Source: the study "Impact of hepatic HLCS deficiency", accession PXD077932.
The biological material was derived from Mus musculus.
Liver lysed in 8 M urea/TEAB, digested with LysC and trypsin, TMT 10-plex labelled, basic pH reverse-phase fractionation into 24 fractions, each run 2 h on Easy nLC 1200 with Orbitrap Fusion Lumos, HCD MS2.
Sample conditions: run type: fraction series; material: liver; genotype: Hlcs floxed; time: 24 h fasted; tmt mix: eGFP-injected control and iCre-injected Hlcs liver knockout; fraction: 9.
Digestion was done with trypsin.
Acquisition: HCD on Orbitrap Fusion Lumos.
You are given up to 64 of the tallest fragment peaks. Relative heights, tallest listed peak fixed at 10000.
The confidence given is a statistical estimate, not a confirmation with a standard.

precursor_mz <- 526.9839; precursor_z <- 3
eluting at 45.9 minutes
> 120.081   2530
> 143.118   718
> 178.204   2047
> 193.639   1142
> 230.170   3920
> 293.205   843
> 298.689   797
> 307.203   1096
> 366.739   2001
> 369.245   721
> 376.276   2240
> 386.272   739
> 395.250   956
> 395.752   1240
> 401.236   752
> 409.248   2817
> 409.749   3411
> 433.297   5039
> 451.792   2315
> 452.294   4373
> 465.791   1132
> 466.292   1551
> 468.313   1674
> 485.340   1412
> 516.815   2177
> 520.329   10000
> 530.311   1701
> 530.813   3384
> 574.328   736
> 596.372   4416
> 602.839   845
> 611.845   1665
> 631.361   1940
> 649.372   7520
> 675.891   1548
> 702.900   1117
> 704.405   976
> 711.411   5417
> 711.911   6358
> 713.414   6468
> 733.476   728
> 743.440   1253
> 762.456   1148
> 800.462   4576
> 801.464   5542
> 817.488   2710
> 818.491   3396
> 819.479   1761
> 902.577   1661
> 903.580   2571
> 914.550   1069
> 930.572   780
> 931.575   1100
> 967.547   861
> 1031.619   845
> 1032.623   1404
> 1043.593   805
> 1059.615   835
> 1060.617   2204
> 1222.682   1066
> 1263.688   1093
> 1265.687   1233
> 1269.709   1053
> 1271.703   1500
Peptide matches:
  (tmt)-RVQFGIESGK(tmt): very strong, 99%
Modifications: a TMT 6/10/11-plex tag on the N-terminus and a TMT 6/10/11-plex tag on K10
Monoisotopic mass: 1577.9295 Da
Mass error: +0.2 ppm
Matched intensity: 50%
Bonds covered: 9 of 9
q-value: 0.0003
Precursor neutral mass: 1577.930 Da
Residues whose order the peaks leave open: none
Peak annotations:
m/z 120.081: imm F
m/z 193.639: b1++
m/z 230.170: whole tag
m/z 298.689: b3-NH3++
m/z 307.203: b3++
m/z 376.276: y1
m/z 386.272: b1
m/z 401.236: y6-H2O++
m/z 409.248: b5++
m/z 433.297: y2
m/z 465.791: b6++
m/z 468.313: b2-NH3
m/z 485.340: b2
m/z 520.329: y3
m/z 530.311: b7++
m/z 596.372: b3-NH3
m/z 631.361: y4-H2O
m/z 649.372: y4
m/z 743.440: b4-NH3
m/z 762.456: y5
m/z 800.462: b5-NH3
m/z 801.464: y6-H2O
m/z 817.488: b5
m/z 819.479: y6
m/z 902.577: a6
m/z 930.572: b6
m/z 1031.619: a7
m/z 1059.615: b7